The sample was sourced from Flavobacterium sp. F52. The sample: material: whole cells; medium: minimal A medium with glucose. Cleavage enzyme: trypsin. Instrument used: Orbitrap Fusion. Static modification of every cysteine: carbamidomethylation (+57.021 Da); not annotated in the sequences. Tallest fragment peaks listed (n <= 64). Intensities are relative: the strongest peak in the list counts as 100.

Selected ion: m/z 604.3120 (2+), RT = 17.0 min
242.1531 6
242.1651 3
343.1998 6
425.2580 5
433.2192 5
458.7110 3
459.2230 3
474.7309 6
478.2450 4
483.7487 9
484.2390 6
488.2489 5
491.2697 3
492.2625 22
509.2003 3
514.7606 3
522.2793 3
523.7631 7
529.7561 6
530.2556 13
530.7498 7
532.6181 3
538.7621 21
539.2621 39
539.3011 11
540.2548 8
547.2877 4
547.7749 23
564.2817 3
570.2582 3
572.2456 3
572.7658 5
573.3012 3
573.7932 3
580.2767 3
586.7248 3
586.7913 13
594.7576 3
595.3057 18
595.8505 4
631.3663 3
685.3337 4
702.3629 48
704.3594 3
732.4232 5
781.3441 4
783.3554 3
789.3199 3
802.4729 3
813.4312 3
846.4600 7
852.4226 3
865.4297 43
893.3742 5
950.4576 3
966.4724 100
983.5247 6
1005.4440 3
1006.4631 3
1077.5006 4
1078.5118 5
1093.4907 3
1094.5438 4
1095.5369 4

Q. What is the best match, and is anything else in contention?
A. IQTYYNHIR [confident, 99%]

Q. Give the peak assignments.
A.
425.2580  y3
539.3011  y4
702.3629  y5
865.4297  y6
433.2192  y6++
966.4724  y7
483.7487  y7++
1094.5438  y8
547.7749  y8++
242.1531  b2
343.1998  b3
783.3554  b6
522.2793  y4-NH3
685.3337  y5-NH3
474.7309  y7-H2O++
1077.5006  y8-NH3
538.7621  y8-H2O++
539.2621  y8-NH3++
488.2489  b4-H2O
595.3057  precursor-H2O++
1078.5118  y8-NH3 isotope

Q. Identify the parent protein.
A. Uncharacterized protein (NU08_2818, A0A444VXD0, Flavobacterium anhuiense), residues 3 to 11 (shared; other genes: 2).

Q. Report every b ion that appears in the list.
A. b2, b3 and b6.

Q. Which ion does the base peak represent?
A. Identity of m/z 966.4724: y7 - the last 7 residues (TYYNHIR), charge 1+.

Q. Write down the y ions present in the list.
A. y3, y4, y5, y6, y7 and y8.